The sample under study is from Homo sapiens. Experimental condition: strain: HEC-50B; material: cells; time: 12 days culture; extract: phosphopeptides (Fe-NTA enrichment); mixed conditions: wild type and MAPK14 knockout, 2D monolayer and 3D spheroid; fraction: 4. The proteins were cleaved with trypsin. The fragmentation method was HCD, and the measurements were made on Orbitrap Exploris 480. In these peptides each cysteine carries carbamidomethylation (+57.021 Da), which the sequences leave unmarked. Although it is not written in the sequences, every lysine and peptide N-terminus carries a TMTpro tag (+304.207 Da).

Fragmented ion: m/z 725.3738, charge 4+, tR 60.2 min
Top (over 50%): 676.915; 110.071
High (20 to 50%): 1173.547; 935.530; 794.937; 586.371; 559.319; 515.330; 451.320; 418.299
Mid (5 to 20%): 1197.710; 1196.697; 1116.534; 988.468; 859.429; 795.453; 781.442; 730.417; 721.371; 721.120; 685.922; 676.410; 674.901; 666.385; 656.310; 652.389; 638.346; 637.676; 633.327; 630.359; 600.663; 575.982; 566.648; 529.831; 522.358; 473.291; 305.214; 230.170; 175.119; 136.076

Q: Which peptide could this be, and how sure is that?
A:
- LREIELLCQEHGQENDDLVQR (confidence 99%)

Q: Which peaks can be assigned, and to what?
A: {"immonium H": 110.071, "y1": 175.119, "tag ion": 305.214, "b1": 418.299, "b5++": 473.291, "y4": 515.330, "b6++": 529.831, "b11+++": 575.982, "b7++": 586.371, "y5": 630.359, "b13+++": 637.676, "b8++": 666.385, "prec-NH3++++": 721.120, "prec-NH3++++ 13C": 721.371, "b9++": 730.417, "b10++": 794.937, "y7": 859.429, "y8": 988.468, "y9": 1116.534, "y10": 1173.547}

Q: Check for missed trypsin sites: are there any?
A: n = 1; after R2.

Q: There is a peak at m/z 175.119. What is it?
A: It is y1 at m/z 175.119: the last residue (R), charge 1+.

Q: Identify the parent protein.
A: Microtubule-associated protein RP/EB family member 2 (MAPRE2, Q15555), residues 272 to 292.